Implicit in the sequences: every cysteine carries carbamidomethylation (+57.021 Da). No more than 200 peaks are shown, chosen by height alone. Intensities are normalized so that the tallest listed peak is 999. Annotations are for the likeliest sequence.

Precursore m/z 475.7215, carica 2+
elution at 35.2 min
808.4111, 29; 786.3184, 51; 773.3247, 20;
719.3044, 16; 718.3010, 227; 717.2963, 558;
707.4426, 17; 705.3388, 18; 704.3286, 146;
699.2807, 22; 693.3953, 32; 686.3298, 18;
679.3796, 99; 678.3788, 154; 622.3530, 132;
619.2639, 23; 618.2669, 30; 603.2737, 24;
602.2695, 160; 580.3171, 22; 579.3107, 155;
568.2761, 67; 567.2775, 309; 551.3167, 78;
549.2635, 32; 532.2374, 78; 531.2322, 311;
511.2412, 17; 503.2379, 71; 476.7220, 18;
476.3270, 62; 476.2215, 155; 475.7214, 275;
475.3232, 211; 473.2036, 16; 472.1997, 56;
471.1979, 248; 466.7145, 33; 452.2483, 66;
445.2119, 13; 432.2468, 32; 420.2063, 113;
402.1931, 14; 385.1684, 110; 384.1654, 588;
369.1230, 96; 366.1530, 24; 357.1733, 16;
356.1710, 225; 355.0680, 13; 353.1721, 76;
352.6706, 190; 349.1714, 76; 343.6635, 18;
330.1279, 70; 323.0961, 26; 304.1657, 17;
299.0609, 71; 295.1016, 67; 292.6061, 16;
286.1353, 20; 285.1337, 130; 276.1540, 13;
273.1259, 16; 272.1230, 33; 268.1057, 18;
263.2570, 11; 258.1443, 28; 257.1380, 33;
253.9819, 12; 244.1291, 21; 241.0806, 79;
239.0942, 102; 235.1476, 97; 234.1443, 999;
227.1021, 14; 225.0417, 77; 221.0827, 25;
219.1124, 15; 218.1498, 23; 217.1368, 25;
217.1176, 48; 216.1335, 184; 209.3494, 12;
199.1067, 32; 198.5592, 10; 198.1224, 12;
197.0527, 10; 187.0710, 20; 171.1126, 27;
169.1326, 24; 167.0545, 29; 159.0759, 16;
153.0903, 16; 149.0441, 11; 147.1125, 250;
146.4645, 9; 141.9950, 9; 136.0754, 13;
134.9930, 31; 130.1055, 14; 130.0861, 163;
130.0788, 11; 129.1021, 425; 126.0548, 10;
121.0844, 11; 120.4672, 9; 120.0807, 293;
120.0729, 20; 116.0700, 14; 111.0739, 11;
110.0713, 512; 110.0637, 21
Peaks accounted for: 147.1125 = y1, 234.1443 = y2, 349.1714 = y3, 420.2063 = y4, 567.2775 = y5, 704.3286 = y6, 352.6706 = y6^2, 384.1654 = b3, 531.2322 = b4, 602.2695 = b5, 717.2963 = b6, 129.1021 = y1-H2O, 130.0861 = y1-NH3, 216.1335 = y2-H2O, 217.1176 = y2-NH3, 402.1931 = y4-H2O, 549.2635 = y5-H2O, 686.3298 = y6-H2O, 343.6635 = y6-H2O^2, 366.1530 = b3-H2O, 699.2807 = b6-H2O, 786.3184 = b7-H2O, 219.1124 = a2, 356.1710 = a3, 503.2379 = a4, 466.7145 = prec-H2O^2, 475.7214 = prec^2, 159.0759 = int AD-CO, 187.0710 = int AD, 257.1380 = int FH-CO, 285.1337 = int FH, 471.1979 = int HFAD, 110.0713 = immonium H, 120.0807 = immonium F, 111.0739 = immonium H isotope, 121.0844 = immonium F isotope, 130.1055 = y1-H2O isotope, 217.1368 = y2-H2O isotope, 235.1476 = y2 isotope, 286.1353 = int FH isotope, 353.1721 = y6^2 isotope, 357.1733 = a3 isotope, 385.1684 = b3 isotope, 472.1997 = int HFAD isotope, 473.2036 = int HFAD 2nd isotope, 476.2215 = prec^2 isotope, 476.7220 = prec^2 2nd isotope, 532.2374 = b4 isotope, 568.2761 = y5 isotope, 603.2737 = b5 isotope, 718.3010 = b6 isotope, 719.3044 = b6 2nd isotope
Candidates:
1) [Acetyl]-GFHFADSK, 0.99
Modified residues: acetylation on the N-terminus | Chemical formula: C44H59N11O13 | Theoretical neutral mass: 949.4294 Da | Mass error: -1.0 ppm | Protein match: Protein PRRC2B (PRRC2B, Q5JSZ5) | Position in protein: 2135-2142 | Neutral mass: 949.428 Da | Stretches of unproven order: G1-F2

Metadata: Source species: Homo sapiens. The peptides result from digestion with trypsin. Fragmentation was done with HCD.